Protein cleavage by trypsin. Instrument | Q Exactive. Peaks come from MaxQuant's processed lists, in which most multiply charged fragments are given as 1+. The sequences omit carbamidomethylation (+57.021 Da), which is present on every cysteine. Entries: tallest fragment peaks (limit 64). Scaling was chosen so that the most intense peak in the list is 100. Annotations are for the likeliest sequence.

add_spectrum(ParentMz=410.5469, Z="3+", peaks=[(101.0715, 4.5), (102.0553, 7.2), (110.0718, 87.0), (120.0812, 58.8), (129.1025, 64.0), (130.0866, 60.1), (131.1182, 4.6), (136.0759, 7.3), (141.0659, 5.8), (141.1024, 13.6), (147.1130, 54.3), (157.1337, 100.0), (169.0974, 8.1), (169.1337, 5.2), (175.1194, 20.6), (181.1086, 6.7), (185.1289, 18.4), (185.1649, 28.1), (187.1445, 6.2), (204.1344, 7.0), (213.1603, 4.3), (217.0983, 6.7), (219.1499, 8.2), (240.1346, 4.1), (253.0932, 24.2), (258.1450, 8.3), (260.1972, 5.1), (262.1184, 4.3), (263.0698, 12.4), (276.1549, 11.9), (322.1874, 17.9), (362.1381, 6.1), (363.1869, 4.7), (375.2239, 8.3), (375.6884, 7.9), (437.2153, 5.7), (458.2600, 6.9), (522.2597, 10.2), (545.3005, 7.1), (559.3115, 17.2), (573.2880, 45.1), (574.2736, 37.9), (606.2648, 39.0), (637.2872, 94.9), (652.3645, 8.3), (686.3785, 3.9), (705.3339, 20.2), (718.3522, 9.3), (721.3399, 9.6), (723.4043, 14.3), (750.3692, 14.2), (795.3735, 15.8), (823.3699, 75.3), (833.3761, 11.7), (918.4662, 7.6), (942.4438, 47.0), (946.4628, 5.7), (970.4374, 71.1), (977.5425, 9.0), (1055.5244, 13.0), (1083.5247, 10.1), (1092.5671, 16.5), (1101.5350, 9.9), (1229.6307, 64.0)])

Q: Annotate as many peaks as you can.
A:
147.1130 y1
260.1972 y2
204.1344 y3^2
977.5425 y8
1092.5671 y9
253.0932 b2
823.3699 b7
970.4374 b8
1083.5247 b9
129.1025 y1-H2O
130.0866 y1-NH3
795.3735 a7
942.4438 a8
1055.5244 a9
1229.6307 p
102.0553 imm(E)
110.0718 imm(H)
120.0812 imm(F)

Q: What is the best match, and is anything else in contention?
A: HDVGREEFLK (high)

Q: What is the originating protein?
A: Valine--tRNA ligase, mitochondrial (Tb06.26G9.740, Q587B4), residues 114 to 123.